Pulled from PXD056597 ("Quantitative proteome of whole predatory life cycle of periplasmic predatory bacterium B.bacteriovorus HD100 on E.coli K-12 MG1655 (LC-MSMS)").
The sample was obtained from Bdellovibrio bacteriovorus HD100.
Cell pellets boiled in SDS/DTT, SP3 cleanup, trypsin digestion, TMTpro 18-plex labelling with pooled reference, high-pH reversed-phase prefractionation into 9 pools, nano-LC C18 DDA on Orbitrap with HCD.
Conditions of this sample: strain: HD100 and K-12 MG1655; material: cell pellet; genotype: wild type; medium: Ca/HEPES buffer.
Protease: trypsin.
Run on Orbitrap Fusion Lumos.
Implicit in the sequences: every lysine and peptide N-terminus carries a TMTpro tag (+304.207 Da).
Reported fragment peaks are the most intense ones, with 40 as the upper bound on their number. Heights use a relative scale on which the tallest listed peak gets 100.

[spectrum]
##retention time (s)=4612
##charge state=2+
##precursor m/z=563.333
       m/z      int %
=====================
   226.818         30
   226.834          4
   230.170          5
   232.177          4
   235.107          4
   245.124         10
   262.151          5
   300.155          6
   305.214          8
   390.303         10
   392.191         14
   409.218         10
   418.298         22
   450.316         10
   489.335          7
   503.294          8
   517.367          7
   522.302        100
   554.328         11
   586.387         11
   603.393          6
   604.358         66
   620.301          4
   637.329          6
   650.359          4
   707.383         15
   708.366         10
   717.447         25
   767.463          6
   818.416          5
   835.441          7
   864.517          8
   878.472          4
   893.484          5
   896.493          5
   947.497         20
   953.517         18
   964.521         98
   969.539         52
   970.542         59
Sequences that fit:
1) LADIFSR, 0.99
Mods: only the fixed ones
Molecular formula: C45[13C]7H85N11[15N]2O14
Calculated mass: 1124.6514 Da
Share of listed intensity explained: 46%
Backbone bonds with an ion: 5 of 6
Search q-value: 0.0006
From protein: Amino acid ABC transporter, periplasmic (Bd1987, Q6MLM0)
Organism: Bdellovibrio bacteriovorus
Observed mass: 1124.651 Da
Peak annotations:
y4 522.302
b3 604.358
b4 717.447
b1 418.298
y3-NH3 392.191
prec-H2O++ 554.328
y6 708.366
y2-NH3 245.124
y3 409.218
a1 390.303
b5 864.517
tag ion 305.214
b2 489.335
y5 637.329
int ADI 300.155
y2 262.151
y5-NH3 620.301
int FS 235.107